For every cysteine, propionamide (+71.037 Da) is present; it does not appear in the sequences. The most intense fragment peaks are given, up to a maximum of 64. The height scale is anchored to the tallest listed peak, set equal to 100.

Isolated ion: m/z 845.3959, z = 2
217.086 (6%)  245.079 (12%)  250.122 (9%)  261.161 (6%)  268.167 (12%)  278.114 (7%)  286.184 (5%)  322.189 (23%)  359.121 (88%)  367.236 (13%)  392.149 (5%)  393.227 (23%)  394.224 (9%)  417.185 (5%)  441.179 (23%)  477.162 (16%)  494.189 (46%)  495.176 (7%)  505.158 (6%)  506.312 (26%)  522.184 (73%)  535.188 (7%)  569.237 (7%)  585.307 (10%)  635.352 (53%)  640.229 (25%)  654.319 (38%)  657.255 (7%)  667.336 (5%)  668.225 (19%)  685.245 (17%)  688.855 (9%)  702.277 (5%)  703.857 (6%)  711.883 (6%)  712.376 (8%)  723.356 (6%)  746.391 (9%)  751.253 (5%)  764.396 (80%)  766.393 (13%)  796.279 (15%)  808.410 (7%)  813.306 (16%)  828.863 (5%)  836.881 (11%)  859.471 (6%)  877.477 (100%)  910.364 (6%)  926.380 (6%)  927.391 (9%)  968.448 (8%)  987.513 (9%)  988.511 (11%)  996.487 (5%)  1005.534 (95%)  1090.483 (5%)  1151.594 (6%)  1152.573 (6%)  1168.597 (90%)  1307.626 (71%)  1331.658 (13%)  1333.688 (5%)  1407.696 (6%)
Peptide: DENYYQLEELAFR
How sure: confident
Elemental formula: C76H108N18O26
Theoretical neutral mass: 1688.7682 Da
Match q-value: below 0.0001
From protein: Microtubule-actin cross-linking factor 1, isoforms 1/2/3/4/5 (MACF1, Q9UPN3)
Residues: 496-508
Protein's organism: Homo sapiens
Observed mass: 1688.777 Da
Residues the ladder does not order: D1-E2, F12-R13
What each peak is:
ion	m/z
a2	217.09
b2	245.08
internal NY	278.11
y2	322.19
b3	359.12
y3	393.23
internal NYY	441.18
a4	494.19
b4-NH3	505.16
y4	506.31
b4	522.18
internal NYYQ	569.24
y5	635.35
a5	657.26
b5-NH3	668.23
b5	685.25
y11++	723.36
y6-H2O	746.39
y6	764.40
b6-NH3	796.28
b6	813.31
precursor-NH3++	836.88
y7-H2O	859.47
y7	877.48
b7	926.38
y8-H2O	987.51
y8-NH3	988.51
y8	1005.53
y9-NH3	1151.59
y9	1168.60
y10	1331.66

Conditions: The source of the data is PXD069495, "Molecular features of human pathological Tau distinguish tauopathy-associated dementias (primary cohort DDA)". Source organism: Homo sapiens. Cortex homogenised, sarkosyl-insoluble fraction isolated by ultracentrifugation, FASP trypsin digestion with acrylamide alkylation, C18 desalting; nanoElute C18 90 min gradient on timsTOF Pro in DDA-PASEF mode. The sample: material: cerebral cortex; clinical group: chronic traumatic encephalopathy; extract: sarkosyl-insoluble fraction. The proteins had been digested by trypsin. Tandem mass spectra were obtained on timsTOF Pro.